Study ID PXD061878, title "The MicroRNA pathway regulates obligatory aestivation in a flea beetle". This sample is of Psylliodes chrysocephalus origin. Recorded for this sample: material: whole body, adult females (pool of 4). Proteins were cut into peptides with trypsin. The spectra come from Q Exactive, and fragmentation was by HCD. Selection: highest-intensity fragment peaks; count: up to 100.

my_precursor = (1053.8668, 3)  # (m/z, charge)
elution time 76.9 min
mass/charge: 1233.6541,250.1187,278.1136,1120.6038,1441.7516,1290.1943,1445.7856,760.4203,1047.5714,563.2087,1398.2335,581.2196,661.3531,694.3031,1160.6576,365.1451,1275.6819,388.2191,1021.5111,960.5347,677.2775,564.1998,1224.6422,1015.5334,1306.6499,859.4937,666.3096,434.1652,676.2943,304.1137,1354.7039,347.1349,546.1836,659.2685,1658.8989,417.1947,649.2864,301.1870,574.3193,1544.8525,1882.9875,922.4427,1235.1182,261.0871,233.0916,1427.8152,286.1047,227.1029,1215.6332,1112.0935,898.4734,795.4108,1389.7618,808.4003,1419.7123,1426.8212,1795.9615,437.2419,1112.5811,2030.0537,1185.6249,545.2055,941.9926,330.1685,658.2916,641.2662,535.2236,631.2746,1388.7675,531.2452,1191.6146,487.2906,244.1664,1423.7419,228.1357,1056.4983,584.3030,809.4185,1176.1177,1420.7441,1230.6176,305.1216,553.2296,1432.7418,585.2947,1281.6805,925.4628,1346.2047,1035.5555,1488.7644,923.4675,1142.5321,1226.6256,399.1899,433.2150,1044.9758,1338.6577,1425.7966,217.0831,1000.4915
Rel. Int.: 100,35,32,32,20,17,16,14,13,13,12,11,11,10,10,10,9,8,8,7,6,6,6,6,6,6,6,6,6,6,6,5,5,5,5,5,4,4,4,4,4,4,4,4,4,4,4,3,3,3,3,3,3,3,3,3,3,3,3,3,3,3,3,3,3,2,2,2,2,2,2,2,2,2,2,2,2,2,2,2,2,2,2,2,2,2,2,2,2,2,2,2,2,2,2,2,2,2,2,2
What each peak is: 244.1664 y2+ | 301.1870 y3+ | 388.2191 y4+ | 487.2906 y5+ | 574.3193 y6+ | 661.3531 y7+ | 760.4203 y8+ | 859.4937 y9+ | 960.5347 y10+ | 1047.5714 y11+ | 1160.6576 y12+ | 1275.6819 y13+ | 1388.7675 y14+ | 1445.7856 y15+ | 1544.8525 y16+ | 1658.8989 y17+ | 1795.9615 y18+ | 898.4734 y18++ | 1882.9875 y19+ | 941.9926 y19++ | 2030.0537 y20+ | 1015.5334 y20++ | 1120.6038 y22++ | 1233.6541 y24++ | 1290.1943 y25++ | 1354.7039 y26++ | 1398.2335 y27++ | 1441.7516 y28++ | 278.1136 b2+ | 365.1451 b3+ | 581.2196 b5+ | 694.3031 b6+ | 1112.0935 y22-NH3++ | 1176.1177 y23-H2O++ | 1224.6422 y24-H2O++ | 1281.6805 y25-NH3++ | 1346.2047 y26-NH3++ | 1432.7418 y28-H2O++ | 261.0871 b2-NH3+ | 347.1349 b3-H2O+ | 434.1652 b4-H2O+ | 563.2087 b5-H2O+ | 564.1998 b5-NH3+ | 676.2943 b6-H2O+ | 677.2775 b6-NH3+ | 1142.5321 b21-NH3++ | 250.1187 a2+ | 553.2296 a5+ | 666.3096 a6+ | 217.0831 internal SE | 227.1029 internal PE | 286.1047 internal SSE-H2O | 304.1137 internal SSE | 330.1685 internal SEL | 437.2419 internal LPEP | 1389.7618 y14+ 13C
Suggested sequence: NYSSELPEPIFSHNVGLDLSTVVSSVSGPK
Probability: 0.99
Mods: none | Precursor error: +0.4 ppm | Matched intensity: 80% | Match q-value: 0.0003 | Protein: Cytoplasmic aconitate hydratase (PSYICH_LOCUS13773, A0A9P0DBD9) | Taxon: Psylliodes chrysocephalus | Precursor neutral mass: 3158.579 Da